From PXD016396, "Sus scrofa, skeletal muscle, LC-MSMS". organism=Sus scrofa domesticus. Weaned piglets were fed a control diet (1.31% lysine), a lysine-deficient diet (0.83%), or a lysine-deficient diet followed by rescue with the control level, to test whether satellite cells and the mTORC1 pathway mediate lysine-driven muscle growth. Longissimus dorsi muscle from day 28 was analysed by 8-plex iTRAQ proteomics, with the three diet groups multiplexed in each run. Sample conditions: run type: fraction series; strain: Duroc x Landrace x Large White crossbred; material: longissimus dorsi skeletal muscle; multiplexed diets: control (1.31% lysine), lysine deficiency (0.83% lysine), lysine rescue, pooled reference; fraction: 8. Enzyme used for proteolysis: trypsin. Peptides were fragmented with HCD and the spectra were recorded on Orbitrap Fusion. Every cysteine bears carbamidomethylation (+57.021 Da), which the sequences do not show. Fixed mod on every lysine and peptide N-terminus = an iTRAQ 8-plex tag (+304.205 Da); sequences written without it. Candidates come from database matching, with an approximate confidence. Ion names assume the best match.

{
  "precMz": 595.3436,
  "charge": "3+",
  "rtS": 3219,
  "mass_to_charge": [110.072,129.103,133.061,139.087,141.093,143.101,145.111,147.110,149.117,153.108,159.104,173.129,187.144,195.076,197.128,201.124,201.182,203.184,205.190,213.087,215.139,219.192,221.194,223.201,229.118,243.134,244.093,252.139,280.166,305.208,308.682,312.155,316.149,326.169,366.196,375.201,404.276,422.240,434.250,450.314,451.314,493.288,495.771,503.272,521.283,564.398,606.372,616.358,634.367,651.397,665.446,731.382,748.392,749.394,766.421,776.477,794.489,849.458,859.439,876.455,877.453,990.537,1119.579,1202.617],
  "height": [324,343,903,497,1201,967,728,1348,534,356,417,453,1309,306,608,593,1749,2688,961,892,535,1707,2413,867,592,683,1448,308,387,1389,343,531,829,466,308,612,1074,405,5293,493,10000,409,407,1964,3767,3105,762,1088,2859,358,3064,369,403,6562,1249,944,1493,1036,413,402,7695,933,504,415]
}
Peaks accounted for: [(451.314, "y_1"), (564.398, "y_2"), (665.446, "y_3"), (794.489, "y_4"), (434.250, "b_1"), (521.283, "b_2"), (634.367, "b_3"), (749.394, "b_4"), (877.453, "b_5"), (990.537, "b_6"), (1119.579, "b_7"), (776.477, "y_4-H2O"), (503.272, "b_2-H2O"), (616.358, "b_3-H2O"), (731.382, "b_4-H2O"), (859.439, "b_5-H2O"), (1202.617, "b_8-H2O"), (493.288, "a_2"), (606.372, "a_3"), (849.458, "a_5"), (173.129, "int SL-CO"), (187.144, "int TL-CO"), (197.128, "int TL-H2O"), (201.124, "int SL"), (215.139, "int TL"), (229.118, "int LD"), (243.134, "int LE"), (244.093, "int DQ"), (316.149, "int SLD")]
Top candidate: ESLDQLETLK
Match confidence: 0.99
Calculated mass: 1783.0189 Da; Error: -5.5 ppm; Backbone bonds with an ion: 9 of 9; Observed mass: 1783.009 Da; Cleavage: one end was not made by the enzyme; Order taken from the database: none